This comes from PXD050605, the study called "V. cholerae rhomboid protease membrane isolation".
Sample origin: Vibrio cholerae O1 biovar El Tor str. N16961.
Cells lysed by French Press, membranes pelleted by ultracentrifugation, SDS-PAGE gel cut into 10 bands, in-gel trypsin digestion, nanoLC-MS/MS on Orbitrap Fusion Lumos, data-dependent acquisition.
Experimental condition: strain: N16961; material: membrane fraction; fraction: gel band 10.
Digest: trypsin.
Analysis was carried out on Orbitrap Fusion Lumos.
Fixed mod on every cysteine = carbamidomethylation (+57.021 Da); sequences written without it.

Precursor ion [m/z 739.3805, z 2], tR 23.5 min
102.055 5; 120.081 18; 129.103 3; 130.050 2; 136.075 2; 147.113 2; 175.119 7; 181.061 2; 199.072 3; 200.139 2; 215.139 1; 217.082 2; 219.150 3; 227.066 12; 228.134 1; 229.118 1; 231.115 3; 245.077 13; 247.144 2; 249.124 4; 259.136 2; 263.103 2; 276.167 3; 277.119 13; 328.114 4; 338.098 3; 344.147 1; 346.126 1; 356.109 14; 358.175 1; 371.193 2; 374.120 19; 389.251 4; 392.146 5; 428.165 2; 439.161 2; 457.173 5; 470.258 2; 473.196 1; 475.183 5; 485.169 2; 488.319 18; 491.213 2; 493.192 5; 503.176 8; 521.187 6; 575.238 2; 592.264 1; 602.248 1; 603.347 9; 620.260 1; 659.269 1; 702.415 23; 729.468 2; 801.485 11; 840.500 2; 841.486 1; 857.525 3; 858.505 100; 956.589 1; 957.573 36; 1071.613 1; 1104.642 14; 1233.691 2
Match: EDEFVGVVDVLTR
Confidence in the match: very high, 99%
Modifications: none
Molecular formula: C65H104N16O23
Calculated mass: 1476.7460 Da
Mass error: +0.3 ppm
Explained intensity: 85%
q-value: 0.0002
Measured neutral mass: 1476.746 Da
Residues whose order the peaks leave open: E1-D2
Annotated peaks: 102.055 a1, 120.081 F immonium, 175.119 y1, 215.139 int LT, 217.082 a2, 219.150 int FV-CO, 227.066 b2-H2O, 245.077 b2, 247.144 int FV, 249.124 int EF-CO, 276.167 y2, 277.119 int EF, 346.126 a3, 356.109 b3-H2O, 371.193 int GVVD, 374.120 b3, 389.251 y3, 392.146 int DEF, 488.319 y4, 491.213 int DEFV, 493.192 a4, 503.176 b4-H2O, 521.187 b4, 592.264 a5, 602.248 b5-H2O, 603.347 y5, 620.260 b5, 659.269 b6-H2O, 702.415 y6, 801.485 y7, 840.500 y8-H2O, 841.486 y8-NH3, 858.505 y8, 957.573 y9, 1104.642 y10, 1233.691 y11
Likely interfering peptide: EEFDVQTQVLLR (2+), giving 729.468 y6, 857.525 y7, 956.589 y8, 1071.613 y9